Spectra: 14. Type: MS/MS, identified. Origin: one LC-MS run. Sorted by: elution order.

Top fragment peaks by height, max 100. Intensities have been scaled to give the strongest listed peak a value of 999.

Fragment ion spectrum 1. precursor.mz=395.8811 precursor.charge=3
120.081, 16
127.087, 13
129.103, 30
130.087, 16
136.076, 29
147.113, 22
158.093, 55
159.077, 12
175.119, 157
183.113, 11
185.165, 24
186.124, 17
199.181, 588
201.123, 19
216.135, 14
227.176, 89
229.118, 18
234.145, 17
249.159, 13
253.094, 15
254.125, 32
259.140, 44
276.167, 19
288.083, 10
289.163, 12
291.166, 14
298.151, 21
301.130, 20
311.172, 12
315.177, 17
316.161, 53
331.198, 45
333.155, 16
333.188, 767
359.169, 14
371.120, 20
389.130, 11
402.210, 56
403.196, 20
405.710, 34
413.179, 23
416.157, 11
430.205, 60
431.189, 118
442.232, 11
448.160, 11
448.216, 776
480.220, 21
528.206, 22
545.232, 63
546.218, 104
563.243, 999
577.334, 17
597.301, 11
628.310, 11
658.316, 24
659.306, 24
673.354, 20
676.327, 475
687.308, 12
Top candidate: VLYHDVQPSK
Confidence: very likely
Theoretical neutral mass: 1184.6190 Da
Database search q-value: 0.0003
Stretches of unproven order: V1-Y3, V6-Q7
Peak labels: y1-H2O (129.10) | y1-NH3 (130.09) | Imm-Y (136.08) | y1 (147.11) | a2 (185.17) | y2-H2O (216.14) | y2 (234.15) | y3 (331.20) | y7^2+ (405.71) | y4-NH3 (442.23) | b5 (628.31) | y6 (673.35)

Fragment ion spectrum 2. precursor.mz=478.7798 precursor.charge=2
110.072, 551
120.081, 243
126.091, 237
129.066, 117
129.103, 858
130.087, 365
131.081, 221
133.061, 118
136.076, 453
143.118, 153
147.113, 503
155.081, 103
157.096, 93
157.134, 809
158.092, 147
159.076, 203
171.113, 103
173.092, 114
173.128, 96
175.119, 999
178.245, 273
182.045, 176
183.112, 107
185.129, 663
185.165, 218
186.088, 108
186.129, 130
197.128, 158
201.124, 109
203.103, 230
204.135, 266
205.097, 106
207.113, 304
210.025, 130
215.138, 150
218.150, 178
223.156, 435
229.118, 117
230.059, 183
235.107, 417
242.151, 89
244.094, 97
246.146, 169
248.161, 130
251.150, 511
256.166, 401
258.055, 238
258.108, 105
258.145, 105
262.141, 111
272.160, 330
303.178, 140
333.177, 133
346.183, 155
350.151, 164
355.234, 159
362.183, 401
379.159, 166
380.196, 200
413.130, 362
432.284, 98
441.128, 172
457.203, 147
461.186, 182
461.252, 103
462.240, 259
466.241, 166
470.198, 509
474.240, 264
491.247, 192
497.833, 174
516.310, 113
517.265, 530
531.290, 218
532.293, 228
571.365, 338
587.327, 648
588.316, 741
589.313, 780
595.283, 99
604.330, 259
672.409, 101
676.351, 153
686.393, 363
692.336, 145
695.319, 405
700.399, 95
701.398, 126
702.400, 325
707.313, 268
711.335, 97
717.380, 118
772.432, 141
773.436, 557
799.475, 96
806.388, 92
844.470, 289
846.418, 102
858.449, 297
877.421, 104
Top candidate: IAAIGPATSR
Confidence: near certain
Theoretical neutral mass: 955.5451 Da
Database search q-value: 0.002
Stretches of unproven order: I1-A2, P6-S9
Peak labels: a2 (157.13) | y1-NH3 (158.09) | y1 (175.12) | b2 (185.13) | b3 (256.17) | y5 (531.29) | y6 (588.32) | y7 (701.40) | y8 (772.43)

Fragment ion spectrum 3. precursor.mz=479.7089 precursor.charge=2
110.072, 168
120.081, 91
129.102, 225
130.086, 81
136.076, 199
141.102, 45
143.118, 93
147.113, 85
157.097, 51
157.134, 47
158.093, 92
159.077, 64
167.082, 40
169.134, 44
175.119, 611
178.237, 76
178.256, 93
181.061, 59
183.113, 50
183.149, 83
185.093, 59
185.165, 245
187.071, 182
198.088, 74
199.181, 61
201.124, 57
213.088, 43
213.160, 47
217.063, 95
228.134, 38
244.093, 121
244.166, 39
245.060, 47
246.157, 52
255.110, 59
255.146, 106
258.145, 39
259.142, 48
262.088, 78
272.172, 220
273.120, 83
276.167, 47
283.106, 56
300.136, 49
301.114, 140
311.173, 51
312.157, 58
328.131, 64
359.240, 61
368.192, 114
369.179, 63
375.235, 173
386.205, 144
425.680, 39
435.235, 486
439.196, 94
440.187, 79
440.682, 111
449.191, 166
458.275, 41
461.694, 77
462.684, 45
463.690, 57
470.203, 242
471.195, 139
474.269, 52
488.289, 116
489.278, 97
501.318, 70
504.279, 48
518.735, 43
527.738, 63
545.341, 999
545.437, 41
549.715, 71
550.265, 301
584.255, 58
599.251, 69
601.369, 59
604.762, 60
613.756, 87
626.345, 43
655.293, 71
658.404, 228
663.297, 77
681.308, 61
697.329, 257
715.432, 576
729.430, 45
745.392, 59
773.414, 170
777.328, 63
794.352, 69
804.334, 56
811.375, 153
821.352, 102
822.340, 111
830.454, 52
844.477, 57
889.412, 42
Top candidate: M(ox)NFDYPR
Confidence: near certain
Theoretical neutral mass: 957.4015 Da
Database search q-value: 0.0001
Source protein: DUF4352 domain-containing protein (Moth_0486, Q2RL73)
Location: 214-220
Stretches of unproven order: none
Peak labels: Imm-F (120.08) | Imm-Y (136.08) | y1-NH3 (158.09) | y1 (175.12) | b2-CH4SO (198.09) | b2-NH3 (245.06) | y2-NH3 (255.15) | b2 (262.09) | y2 (272.17) | y3 (435.24) | parent-NH3^2+ (471.20) | y4 (550.27) | y5 (697.33) | y6-NH3 (794.35) | y6 (811.38)

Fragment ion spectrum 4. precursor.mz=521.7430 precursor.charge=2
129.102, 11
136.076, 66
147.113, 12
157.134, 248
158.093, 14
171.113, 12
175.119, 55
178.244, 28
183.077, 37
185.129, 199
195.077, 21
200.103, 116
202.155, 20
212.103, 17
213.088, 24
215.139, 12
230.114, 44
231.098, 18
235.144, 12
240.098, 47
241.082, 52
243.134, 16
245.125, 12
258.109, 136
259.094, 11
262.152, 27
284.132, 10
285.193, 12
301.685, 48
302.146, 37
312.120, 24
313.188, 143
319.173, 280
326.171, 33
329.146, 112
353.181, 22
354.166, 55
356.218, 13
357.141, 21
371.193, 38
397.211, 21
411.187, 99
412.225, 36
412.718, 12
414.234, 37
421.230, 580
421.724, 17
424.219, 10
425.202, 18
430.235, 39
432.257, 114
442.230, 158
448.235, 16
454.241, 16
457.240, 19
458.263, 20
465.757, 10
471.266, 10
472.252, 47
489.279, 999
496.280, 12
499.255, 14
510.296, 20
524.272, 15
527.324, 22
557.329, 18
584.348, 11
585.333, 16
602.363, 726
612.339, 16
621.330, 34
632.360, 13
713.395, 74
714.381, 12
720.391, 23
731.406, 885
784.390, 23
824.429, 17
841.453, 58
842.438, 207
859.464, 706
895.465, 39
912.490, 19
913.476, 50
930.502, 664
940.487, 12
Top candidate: EEYVDM(ox)IK
Confidence: very likely
Theoretical neutral mass: 1041.4689 Da
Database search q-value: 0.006
Stretches of unproven order: V4-I7
Peak labels: y1-H2O (129.10) | Imm-Y (136.08) | y1 (147.11) | a2 (231.10) | b2-H2O (241.08) | b2 (259.09) | y4-CH4SO (458.26) | y5-CH4SO (557.33) | y5 (621.33) | y6-CH4SO (720.39) | y6 (784.39)
Probable co-eluting peptide: IAQEIGLGSR (2+), giving y1 (175.12) | b2 (185.13) | y2 (262.15) | b3 (313.19) | y3 (319.17) | y4 (432.26) | b4 (442.23) | y5 (489.28) | y6 (602.36) | b6 (612.34) | y7 (731.41) | y8 (859.46) | y9 (930.50)

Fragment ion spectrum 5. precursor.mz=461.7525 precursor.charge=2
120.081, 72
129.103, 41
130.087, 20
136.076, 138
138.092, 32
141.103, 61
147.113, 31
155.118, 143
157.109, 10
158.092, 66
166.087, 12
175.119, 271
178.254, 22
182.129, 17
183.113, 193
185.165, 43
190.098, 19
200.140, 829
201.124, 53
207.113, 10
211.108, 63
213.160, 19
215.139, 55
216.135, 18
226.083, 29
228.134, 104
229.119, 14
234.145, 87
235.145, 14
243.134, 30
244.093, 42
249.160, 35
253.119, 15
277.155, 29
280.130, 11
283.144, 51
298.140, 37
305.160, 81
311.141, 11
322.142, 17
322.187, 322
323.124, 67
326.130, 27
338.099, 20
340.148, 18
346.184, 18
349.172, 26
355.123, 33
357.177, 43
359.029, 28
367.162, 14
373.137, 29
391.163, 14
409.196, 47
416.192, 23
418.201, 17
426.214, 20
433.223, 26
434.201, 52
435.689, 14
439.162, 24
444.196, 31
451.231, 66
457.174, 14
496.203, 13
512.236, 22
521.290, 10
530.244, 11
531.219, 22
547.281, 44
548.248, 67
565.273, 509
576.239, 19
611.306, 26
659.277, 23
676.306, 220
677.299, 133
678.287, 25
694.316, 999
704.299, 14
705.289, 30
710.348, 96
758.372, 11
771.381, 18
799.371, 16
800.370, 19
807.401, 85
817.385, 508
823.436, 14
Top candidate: VLYLSGDR
Confidence: very likely
Theoretical neutral mass: 921.4920 Da
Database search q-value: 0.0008
Stretches of unproven order: S5-D7
Peak labels: Imm-Y (136.08) | y1-H2O (157.11) | y1-NH3 (158.09) | y1 (175.12) | a2 (185.17) | b2 (213.16) | y4-H2O (416.19) | y4 (434.20) | y5 (547.28) | y6 (710.35) | y7 (823.44)
Probable co-eluting peptide: NLENEFR (2+), giving b2 (228.13) | y2 (322.19) | b3 (357.18) | y3 (451.23) | y4 (565.27) | y5 (694.32) | y6 (807.40)

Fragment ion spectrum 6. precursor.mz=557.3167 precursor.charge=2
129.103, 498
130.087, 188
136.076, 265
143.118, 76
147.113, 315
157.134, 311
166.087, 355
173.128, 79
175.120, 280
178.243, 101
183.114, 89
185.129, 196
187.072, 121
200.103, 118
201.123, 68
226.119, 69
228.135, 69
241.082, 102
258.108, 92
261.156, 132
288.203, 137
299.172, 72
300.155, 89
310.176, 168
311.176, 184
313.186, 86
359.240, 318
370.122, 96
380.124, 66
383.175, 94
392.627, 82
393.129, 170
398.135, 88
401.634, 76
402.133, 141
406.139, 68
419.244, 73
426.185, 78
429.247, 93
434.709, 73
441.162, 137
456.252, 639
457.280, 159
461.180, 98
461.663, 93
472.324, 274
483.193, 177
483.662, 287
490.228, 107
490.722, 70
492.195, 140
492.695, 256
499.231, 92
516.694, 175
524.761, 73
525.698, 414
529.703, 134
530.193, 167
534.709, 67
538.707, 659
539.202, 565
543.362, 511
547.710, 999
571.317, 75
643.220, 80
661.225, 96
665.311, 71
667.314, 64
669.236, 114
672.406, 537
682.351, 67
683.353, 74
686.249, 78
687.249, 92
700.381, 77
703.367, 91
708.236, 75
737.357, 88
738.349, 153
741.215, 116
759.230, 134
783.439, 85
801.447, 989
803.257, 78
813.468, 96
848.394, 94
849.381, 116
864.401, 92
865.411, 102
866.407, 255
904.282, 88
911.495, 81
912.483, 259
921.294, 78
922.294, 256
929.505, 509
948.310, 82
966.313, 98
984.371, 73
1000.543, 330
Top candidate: LAQEEALALR
Confidence: near certain
Theoretical neutral mass: 1112.6190 Da
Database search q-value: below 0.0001
Stretches of unproven order: none
Peak labels: a2 (157.13) | y1 (175.12) | b2 (185.13) | y2 (288.20) | b3 (313.19) | y3 (359.24) | y8-H2O^2+ (456.25) | y4 (472.32) | y5 (543.36) | y6 (672.41) | y7-H2O (783.44) | y7 (801.45) | y8-H2O (911.50) | y8-NH3 (912.48) | y8 (929.51) | y9 (1000.54)

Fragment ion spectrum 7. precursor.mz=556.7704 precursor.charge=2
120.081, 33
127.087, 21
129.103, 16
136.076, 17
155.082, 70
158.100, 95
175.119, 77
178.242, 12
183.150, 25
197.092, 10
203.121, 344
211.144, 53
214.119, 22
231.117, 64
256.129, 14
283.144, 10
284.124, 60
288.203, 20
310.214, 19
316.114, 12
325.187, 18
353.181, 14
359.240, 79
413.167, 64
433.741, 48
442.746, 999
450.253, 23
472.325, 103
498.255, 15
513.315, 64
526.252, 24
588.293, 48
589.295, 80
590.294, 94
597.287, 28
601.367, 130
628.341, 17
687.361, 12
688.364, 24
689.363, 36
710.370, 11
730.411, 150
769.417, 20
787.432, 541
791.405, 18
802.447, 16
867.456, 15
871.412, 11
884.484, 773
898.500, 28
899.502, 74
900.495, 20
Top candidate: SSFYDPQLR
Confidence: very likely
Theoretical neutral mass: 1111.5298 Da
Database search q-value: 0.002
Stretches of unproven order: S1-F3, P6-Q7
Peak labels: Imm-F (120.08) | Imm-Y (136.08) | y1 (175.12) | y2 (288.20) | y4 (513.32) | y5 (628.34) | y6 (791.41)

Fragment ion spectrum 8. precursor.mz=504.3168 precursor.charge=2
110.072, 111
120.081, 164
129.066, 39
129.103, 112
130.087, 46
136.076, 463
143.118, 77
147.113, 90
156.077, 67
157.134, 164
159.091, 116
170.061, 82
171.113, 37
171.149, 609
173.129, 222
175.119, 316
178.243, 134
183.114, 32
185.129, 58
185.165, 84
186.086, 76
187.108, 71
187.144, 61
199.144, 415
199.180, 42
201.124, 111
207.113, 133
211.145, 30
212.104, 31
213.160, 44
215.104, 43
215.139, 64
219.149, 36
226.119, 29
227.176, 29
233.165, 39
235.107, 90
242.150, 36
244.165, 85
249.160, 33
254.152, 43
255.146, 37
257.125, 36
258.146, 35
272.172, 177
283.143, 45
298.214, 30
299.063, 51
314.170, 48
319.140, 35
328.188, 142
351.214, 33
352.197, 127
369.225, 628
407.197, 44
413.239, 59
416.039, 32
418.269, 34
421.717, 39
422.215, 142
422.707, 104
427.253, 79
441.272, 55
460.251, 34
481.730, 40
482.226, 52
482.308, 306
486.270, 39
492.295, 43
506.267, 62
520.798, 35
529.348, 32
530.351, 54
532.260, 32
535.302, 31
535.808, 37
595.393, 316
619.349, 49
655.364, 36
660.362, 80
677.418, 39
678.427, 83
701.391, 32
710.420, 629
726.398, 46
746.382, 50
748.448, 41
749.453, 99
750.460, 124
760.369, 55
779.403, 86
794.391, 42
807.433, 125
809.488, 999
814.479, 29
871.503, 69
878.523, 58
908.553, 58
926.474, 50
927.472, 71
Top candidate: VVVDLLPPR
Confidence: near certain
Theoretical neutral mass: 1006.6175 Da
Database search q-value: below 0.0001
Stretches of unproven order: none
Peak labels: a2 (171.15) | y1 (175.12) | internal-VD-CO (187.11) | b2 (199.14) | internal-LL-CO (199.18) | internal-LP (211.15) | internal-VD (215.10) | internal-LL (227.18) | y2-NH3 (255.15) | y2 (272.17) | b3 (298.21) | internal-VVD (314.17) | internal-VDL (328.19) | y3-H2O (351.21) | y3-NH3 (352.20) | y3 (369.23) | b4 (413.24) | internal-VVDL (427.25) | internal-VDLL (441.27) | y4 (482.31) | y5 (595.39) | y6 (710.42) | y7 (809.49) | y8 (908.55)

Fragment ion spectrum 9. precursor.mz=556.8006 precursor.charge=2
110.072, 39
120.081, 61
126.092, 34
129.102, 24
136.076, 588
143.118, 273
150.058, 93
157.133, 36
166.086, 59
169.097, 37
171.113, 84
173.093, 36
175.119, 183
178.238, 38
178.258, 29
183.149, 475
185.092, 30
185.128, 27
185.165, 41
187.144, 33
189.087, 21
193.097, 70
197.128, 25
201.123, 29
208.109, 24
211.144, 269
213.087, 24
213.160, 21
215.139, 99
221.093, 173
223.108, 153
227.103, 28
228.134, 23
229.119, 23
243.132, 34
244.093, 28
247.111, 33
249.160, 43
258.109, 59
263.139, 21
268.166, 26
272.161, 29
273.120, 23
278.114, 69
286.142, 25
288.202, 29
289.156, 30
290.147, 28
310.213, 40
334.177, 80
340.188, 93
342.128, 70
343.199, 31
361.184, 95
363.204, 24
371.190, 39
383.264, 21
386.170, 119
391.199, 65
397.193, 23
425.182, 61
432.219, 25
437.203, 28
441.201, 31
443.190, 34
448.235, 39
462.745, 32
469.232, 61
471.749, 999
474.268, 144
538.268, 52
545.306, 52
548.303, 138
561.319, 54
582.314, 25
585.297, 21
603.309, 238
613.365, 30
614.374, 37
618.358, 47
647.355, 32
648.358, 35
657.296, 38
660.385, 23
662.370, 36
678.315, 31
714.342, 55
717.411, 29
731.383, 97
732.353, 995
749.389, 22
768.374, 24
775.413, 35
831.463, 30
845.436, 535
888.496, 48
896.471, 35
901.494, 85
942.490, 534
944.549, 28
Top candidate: GIPLEELADR
Confidence: near certain
Theoretical neutral mass: 1111.5873 Da
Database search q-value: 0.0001
Stretches of unproven order: G1-I2
Peak labels: a2 (143.12) | internal-LA-CO (157.13) | b2 (171.11) | y1 (175.12) | internal-IP-CO (183.15) | internal-LA (185.13) | internal-IP (211.14) | internal-LE-CO (215.14) | internal-LE (243.13) | b3 (268.17) | y2-NH3 (273.12) | y2 (290.15) | internal-PLE (340.19) | y3 (361.18) | y8-H2O^2+ (462.75) | internal-PLEE (469.23) | y8^2+ (471.75) | y4 (474.27) | internal-PLEEL (582.31) | y5-H2O (585.30) | y5 (603.31) | y6-H2O (714.34) | y6 (732.35) | y7 (845.44) | y8 (942.49)

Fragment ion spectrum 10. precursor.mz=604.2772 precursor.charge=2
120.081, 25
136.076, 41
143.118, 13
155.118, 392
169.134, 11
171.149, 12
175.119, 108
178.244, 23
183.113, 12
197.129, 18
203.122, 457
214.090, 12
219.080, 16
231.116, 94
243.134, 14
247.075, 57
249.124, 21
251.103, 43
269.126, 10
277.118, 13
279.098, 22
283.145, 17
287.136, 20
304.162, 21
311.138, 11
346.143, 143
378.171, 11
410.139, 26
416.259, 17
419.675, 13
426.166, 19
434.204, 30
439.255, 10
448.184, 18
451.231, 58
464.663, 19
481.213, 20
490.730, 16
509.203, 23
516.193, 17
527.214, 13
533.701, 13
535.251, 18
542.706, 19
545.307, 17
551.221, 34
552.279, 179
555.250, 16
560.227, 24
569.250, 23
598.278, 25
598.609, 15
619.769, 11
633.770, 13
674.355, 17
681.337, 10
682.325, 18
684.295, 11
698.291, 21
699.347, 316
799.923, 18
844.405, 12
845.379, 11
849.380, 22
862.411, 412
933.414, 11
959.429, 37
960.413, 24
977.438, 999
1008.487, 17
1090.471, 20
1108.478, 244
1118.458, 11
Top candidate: VMDYFTFER
Confidence: near certain
Theoretical neutral mass: 1206.5379 Da
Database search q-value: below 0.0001
Source protein: AAA+ ATPase domain-containing protein (Moth_0638, Q2RKS3)
Location: 1168-1176
Stretches of unproven order: none
Peak labels: Imm-F (120.08) | Imm-Y (136.08) | y1 (175.12) | a2 (203.12) | internal-MD-CO (219.08) | b2 (231.12) | internal-MD (247.08) | internal-FT (249.12) | internal-DY-CO (251.10) | internal-FE (277.12) | internal-DY (279.10) | internal-YF-CO (283.15) | y2-NH3 (287.14) | y2 (304.16) | internal-YF (311.14) | b3 (346.14) | internal-MDY (410.14) | internal-DYF (426.17) | y3-NH3 (434.20) | y3 (451.23) | a4 (481.21) | b4 (509.20) | internal-DYFT (527.21) | y4-NH3 (535.25) | y4 (552.28) | y5-H2O (681.34) | y5-NH3 (682.33) | y5 (699.35) | y6-H2O (844.41) | y6-NH3 (845.38) | y6 (862.41) | y7-H2O (959.43) | y7-NH3 (960.41) | y7 (977.44) | y8-H2O (1090.47) | y8 (1108.48)

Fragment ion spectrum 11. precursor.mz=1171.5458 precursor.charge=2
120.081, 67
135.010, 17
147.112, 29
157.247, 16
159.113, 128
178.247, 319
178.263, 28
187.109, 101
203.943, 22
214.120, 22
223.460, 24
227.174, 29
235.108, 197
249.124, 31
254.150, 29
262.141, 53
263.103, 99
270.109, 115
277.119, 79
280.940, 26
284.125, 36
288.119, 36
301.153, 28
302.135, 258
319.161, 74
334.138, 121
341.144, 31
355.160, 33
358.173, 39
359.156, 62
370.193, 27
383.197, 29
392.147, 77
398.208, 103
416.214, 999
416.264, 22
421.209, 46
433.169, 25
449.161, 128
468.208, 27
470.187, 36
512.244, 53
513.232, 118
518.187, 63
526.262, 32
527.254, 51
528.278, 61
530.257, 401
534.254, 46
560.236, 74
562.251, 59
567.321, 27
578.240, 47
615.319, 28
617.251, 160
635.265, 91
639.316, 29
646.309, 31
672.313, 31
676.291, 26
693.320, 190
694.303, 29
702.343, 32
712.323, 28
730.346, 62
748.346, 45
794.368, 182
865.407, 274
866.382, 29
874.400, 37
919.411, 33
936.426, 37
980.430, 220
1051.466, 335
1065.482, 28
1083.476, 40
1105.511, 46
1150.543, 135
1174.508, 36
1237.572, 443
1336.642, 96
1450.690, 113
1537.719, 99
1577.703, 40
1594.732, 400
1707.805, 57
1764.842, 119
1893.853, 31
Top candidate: SVDFEGIGSNVSVADATYNPGDK
Confidence: near certain
Theoretical neutral mass: 2341.0710 Da
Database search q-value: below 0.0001
Source protein: Copper amine oxidase-like protein (Moth_2343, Q2RG10)
Location: 90-112
Stretches of unproven order: S1-V2
Peak labels: Imm-F (120.08) | y1 (147.11) | a2 (159.11) | b2 (187.11) | internal-NV (214.12) | internal-DF-CO (235.11) | internal-FE-CO (249.12) | y2 (262.14) | internal-DF (263.10) | internal-PGD (270.11) | internal-FE (277.12) | b3-H2O (284.13) | internal-DAT (288.12) | y3-H2O (301.15) | b3 (302.14) | y3 (319.16) | internal-FEG (334.14) | internal-GSNV (358.17) | internal-ADAT (359.16) | internal-DFE (392.15) | y4-H2O (398.21) | y4 (416.21) | y5-H2O (512.24) | y5-NH3 (513.23) | y5 (530.26) | b5-H2O (560.24) | b5 (578.24) | b6-H2O (617.25) | b6 (635.27) | y6-NH3 (676.29) | y6 (693.32) | b7-H2O (730.35) | b7 (748.35) | y7 (794.37) | y8 (865.41) | b9-H2O (874.40) | y9 (980.43) | y10 (1051.47) | b11 (1105.51) | y11 (1150.54) | y12 (1237.57) | y13 (1336.64) | y14 (1450.69) | y15 (1537.72) | y16-NH3 (1577.70) | y16 (1594.73) | y17 (1707.81) | y18 (1764.84) | y19 (1893.85)

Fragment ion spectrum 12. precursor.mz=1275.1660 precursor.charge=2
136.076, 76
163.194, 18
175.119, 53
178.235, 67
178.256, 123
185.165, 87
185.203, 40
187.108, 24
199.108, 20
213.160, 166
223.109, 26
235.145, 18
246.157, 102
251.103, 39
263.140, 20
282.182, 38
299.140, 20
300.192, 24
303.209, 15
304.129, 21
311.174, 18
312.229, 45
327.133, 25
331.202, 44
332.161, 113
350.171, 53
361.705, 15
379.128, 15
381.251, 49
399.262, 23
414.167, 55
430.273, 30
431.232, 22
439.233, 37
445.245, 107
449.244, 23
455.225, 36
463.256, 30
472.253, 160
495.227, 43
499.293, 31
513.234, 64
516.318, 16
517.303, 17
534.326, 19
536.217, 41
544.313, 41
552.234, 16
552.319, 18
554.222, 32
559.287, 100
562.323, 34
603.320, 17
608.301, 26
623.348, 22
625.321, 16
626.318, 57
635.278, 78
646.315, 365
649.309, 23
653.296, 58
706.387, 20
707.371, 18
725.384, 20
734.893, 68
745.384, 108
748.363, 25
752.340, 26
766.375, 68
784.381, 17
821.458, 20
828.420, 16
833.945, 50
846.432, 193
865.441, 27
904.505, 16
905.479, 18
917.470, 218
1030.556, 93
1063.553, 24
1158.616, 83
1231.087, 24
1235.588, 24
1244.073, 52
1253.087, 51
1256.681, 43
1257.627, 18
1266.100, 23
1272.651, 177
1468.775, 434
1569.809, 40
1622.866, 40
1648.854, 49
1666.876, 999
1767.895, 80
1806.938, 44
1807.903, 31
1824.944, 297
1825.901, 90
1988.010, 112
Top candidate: VLVSYYGTPTPVNQLATVSSPEAR
Confidence: near certain
Theoretical neutral mass: 2548.3173 Da
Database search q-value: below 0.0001
Source protein: Ribosome-recycling factor (frr, Q2RJP0)
Location: 40-63
Stretches of unproven order: V1-L2, G7-T8, P11-V12, P21-E22
Peak labels: Imm-Y (136.08) | y1 (175.12) | a2 (185.17) | internal-VS (187.11) | internal-TP (199.11) | b2 (213.16) | internal-SY-CO (223.11) | y2 (246.16) | internal-SY (251.10) | internal-LVS-H2O (282.18) | internal-YY-CO (299.14) | internal-LVS (300.19) | internal-PVN (311.17) | b3 (312.23) | internal-YY (327.13) | internal-VSY-H2O (332.16) | internal-VSY (350.17) | b4-H2O (381.25) | b4 (399.26) | internal-SYY (414.17) | internal-PVNQ (439.23) | y4-NH3 (455.23) | internal-LVSY (463.26) | y4 (472.25) | internal-VSYY (513.23) | a5 (534.33) | b5-H2O (544.31) | y5 (559.29) | b5 (562.32) | internal-PVNQLA (623.35) | y6 (646.32) | b6-H2O (707.37) | b6 (725.38) | y14^2+ (734.89) | y7 (745.38) | y8-H2O (828.42) | y16^2+ (833.95) | y8 (846.43) | b8-H2O (865.44) | y9 (917.47) | y10 (1030.56) | b10-H2O (1063.55) | y11 (1158.62) | y12 (1272.65) | y14 (1468.78) | y15 (1569.81) | y16-H2O (1648.85) | y16 (1666.88) | y18-H2O (1806.94) | y18-NH3 (1807.90) | y18 (1824.94) | y19 (1988.01)

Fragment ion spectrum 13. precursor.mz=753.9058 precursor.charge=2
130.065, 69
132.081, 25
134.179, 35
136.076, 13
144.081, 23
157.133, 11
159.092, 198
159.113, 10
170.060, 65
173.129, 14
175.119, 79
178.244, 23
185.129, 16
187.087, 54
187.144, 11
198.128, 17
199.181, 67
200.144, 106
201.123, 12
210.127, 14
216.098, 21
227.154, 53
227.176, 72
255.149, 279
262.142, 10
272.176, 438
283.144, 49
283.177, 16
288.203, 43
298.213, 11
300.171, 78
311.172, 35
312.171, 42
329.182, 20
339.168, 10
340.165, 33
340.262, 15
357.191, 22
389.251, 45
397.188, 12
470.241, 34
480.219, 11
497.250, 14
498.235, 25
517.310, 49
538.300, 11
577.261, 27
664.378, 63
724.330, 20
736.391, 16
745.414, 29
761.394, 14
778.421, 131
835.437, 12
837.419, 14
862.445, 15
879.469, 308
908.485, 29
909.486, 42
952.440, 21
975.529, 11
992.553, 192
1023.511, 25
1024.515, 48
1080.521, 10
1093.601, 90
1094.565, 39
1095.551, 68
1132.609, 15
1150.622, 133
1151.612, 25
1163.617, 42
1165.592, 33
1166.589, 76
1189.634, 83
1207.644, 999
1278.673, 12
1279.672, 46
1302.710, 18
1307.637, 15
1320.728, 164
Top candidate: WLGGTLTNFQTIR
Confidence: near certain
Theoretical neutral mass: 1505.7991 Da
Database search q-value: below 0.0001
Stretches of unproven order: none
Peak labels: Imm-W (159.09) | y1 (175.12) | internal-TN (216.10) | a2 (272.18) | y2 (288.20) | b2 (300.17) | internal-LTN-H2O (311.17) | internal-LTN (329.18) | b3 (357.19) | y3 (389.25) | b5-H2O (497.25) | y4 (517.31) | y9-H2O^2+ (538.30) | y5 (664.38) | y6-NH3 (761.39) | y6 (778.42) | y7-NH3 (862.45) | y7 (879.47) | y8-NH3 (975.53) | y8 (992.55) | y9 (1093.60) | y10-H2O (1132.61) | y10 (1150.62) | y11-H2O (1189.63) | y11 (1207.64) | y12-H2O (1302.71) | y12 (1320.73)
Probable co-eluting peptide: LLLAADYSQIELR (2+), giving b2 (227.18) | b3 (340.26) | y7 (908.49) | y8 (1023.51) | y10 (1165.59) | y11 (1278.67)

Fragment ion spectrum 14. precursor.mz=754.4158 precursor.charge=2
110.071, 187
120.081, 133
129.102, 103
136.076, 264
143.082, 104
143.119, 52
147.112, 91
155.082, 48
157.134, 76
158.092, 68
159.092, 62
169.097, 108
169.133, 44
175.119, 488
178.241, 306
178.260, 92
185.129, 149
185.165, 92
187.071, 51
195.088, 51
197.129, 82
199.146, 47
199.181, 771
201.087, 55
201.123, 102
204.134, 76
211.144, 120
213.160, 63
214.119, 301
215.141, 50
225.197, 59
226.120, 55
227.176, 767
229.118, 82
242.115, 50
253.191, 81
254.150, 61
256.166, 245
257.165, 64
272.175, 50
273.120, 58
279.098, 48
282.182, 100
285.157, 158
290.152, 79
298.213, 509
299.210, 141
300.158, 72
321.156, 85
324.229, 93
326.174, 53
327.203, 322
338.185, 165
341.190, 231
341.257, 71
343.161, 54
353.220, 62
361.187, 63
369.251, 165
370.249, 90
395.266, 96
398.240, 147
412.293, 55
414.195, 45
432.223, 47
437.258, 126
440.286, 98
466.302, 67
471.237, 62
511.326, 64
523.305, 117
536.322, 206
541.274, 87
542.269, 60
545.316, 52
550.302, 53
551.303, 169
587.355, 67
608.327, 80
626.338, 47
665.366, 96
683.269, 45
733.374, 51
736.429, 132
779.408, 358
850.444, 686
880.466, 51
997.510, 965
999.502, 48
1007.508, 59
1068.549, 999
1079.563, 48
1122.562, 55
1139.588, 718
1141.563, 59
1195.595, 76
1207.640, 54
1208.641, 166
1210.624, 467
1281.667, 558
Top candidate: LLAAAAFANEVVYR
Confidence: near certain
Theoretical neutral mass: 1506.8195 Da
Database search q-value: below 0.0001
Source protein: Protein serine/threonine phosphatase (Moth_0909, Q2RK13)
Location: 68-81
Stretches of unproven order: none
Peak labels: Imm-F (120.08) | Imm-Y (136.08) | internal-AA (143.08) | internal-LA-CO (157.13) | y1-NH3 (158.09) | y1 (175.12) | internal-LA (185.13) | internal-VV (199.15) | a2 (199.18) | internal-EV-CO (201.12) | internal-AAA (214.12) | b2 (227.18) | internal-EV (229.12) | internal-LAA (256.17) | internal-AAAA (285.16) | internal-AAF (290.15) | b3 (298.21) | y2-NH3 (321.16) | internal-LAAA (327.20) | y2 (338.19) | a4 (341.26) | internal-NEV (343.16) | internal-AAAF (361.19) | b4 (369.25) | a5 (412.29) | b5 (440.29) | b6 (511.33) | y4 (536.32) | y5 (665.37) | y6 (779.41) | y7 (850.44) | y8 (997.51) | y9 (1068.55) | y10-NH3 (1122.56) | y10 (1139.59) | y11 (1210.62) | y12 (1281.67)

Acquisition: Material from Moorella thermoacetica ATCC 39073 was analysed. The sample: strain: ATCC 39073. Proteins were subjected to digestion with trypsin. Spectra were acquired by HCD fragmentation; the instrument was Orbitrap Fusion Lumos.